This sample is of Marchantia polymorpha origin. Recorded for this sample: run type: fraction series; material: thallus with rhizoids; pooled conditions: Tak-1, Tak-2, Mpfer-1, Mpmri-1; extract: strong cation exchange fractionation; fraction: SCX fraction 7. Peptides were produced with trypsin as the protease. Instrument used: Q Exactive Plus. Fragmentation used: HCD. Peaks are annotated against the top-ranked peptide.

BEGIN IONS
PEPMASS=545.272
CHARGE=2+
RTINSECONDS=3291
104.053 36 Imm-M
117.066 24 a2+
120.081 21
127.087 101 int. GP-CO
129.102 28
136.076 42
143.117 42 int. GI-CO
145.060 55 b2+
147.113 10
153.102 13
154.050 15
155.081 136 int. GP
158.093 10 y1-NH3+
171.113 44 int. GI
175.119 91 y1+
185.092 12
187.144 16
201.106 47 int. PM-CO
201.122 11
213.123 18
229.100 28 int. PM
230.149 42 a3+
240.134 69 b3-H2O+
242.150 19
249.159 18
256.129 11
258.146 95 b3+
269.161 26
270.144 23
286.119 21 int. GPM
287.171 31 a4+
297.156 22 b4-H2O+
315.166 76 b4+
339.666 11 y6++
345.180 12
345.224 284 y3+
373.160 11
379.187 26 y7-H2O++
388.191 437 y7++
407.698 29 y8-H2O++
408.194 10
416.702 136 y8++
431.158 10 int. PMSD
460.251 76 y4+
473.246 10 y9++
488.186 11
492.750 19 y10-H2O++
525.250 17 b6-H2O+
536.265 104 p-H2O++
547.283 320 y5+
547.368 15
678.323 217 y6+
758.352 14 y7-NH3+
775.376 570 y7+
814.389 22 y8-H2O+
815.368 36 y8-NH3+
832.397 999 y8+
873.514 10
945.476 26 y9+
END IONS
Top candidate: SGIGPMSDGLR
Assignment confidence: 99%
Mods: none | Chemical formula: C44H76N14O16S | Calculated monoisotopic mass: 1088.5284 Da | Intensity explained: 92% | Cleavages seen: 8 of 10 | Precursor neutral mass: 1088.529 Da | Order taken from the database: S1-G2, G9-L10